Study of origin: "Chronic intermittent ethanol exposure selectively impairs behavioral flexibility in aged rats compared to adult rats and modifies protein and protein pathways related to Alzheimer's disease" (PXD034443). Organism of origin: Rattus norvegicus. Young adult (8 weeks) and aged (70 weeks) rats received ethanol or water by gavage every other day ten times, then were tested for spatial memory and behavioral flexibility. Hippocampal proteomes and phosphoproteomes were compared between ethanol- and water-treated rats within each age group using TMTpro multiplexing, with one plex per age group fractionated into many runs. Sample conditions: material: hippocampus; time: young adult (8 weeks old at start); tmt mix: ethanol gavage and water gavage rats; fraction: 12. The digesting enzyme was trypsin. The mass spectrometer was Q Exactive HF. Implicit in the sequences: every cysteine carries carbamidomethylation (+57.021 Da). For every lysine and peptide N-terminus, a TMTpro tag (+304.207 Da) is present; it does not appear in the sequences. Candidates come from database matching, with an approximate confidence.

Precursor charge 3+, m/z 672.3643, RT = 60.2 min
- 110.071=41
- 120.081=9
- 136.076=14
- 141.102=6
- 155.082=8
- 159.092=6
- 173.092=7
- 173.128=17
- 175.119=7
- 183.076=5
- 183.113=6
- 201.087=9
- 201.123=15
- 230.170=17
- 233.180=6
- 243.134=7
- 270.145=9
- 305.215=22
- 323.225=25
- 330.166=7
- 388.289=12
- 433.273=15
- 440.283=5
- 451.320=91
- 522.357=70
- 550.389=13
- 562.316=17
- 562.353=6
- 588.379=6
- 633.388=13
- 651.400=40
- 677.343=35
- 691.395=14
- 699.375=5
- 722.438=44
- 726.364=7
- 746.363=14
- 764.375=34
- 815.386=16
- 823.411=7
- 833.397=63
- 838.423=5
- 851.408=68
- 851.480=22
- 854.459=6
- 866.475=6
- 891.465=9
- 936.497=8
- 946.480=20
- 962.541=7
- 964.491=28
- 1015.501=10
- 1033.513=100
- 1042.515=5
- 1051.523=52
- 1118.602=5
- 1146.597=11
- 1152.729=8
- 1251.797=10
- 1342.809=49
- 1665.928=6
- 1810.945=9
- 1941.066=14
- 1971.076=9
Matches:
1. QEDSSLSLEAEAK: very high
Mods: only the fixed ones
Bonds covered: 12 of 12
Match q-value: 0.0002
Species: Rattus norvegicus
Precursor neutral mass: 2014.071 Da
Order not fixed by the main ion series: none
Interpreted peaks:
1033.513  b7-H2O
451.320  y1
522.357  y2
851.408  b5
833.397  b5-H2O
1051.523  b7
722.438  y4
651.400  y3
677.343  b3
764.375  b4
964.491  b6
305.215  whole tag
851.480  y5
946.480  b6-H2O
562.316  b2
173.128  int(SL-CO)
201.123  int(SL)
433.273  b1
746.363  b4-H2O
633.388  y3-H2O
1146.597  b8-H2O
201.087  int(EA)
936.497  a6
243.134  int(LE)
330.166  int(SLE)
173.092  int(EA-CO)
823.411  a5
183.113  int(SL-H2O)
183.076  int(EA-H2O)